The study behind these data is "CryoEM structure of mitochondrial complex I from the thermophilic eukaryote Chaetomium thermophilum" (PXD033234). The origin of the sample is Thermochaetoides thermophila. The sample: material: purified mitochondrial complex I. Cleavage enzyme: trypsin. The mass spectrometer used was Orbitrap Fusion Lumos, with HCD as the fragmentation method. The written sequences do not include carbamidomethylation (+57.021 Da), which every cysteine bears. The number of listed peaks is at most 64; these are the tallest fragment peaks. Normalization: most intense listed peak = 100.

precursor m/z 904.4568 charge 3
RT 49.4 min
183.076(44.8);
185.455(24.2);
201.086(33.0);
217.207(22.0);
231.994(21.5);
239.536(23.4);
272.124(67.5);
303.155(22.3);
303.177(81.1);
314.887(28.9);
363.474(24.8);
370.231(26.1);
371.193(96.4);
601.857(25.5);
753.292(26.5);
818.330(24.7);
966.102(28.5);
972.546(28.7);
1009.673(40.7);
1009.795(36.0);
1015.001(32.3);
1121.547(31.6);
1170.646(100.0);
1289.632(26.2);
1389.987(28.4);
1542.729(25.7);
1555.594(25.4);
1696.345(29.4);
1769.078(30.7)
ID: (ac)-SAAVVNVDEPEKMEPTLQSILDQR [90%]
PTMs: acetylation on the N-terminus | Molecular formula: C115H191N31O42S | Theoretical neutral mass: 2710.3484 Da | Precursor mass error: +0.1 ppm | Explained intensity: 49% | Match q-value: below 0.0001 | Protein match: Arsenite translocating ATPase-like protein (CTHT_0061710, G0SFE0) | Residues: 2-25 | Neutral mass: 2710.349 Da
Labelled peaks: y2+ 303.18, y8+ 972.55, y10+ 1170.65, y17++ 1015.00, y19++ 1121.55, b2+ 201.09, b3+ 272.12, b4+ 371.19, b2-H2O+ 183.08